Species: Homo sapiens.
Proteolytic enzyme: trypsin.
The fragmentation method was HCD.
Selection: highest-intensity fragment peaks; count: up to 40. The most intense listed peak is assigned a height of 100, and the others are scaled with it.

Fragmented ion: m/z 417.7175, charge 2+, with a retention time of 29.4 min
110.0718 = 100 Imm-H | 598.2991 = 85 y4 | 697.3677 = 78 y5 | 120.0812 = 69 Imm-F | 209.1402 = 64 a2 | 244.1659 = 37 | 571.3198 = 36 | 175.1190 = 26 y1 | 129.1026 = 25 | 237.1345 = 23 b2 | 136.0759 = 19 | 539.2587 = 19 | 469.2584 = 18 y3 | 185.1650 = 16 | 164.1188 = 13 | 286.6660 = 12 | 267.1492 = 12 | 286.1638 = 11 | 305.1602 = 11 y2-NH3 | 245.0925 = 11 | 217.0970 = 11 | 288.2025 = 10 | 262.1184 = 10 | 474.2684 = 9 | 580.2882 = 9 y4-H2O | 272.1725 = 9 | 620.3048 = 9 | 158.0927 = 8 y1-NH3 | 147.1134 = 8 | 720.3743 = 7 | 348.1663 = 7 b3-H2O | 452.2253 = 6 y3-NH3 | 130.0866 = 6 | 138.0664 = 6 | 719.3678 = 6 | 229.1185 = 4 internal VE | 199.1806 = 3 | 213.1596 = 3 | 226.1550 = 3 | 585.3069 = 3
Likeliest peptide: HVEFFR
ID confidence: 0.95
Mods: none
Molecular formula: C40H55N11O9
Mass error: +2.4 ppm
Backbone bonds with an ion: 4 of 5
Neutral mass: 833.420 Da
Residues whose order the peaks leave open: none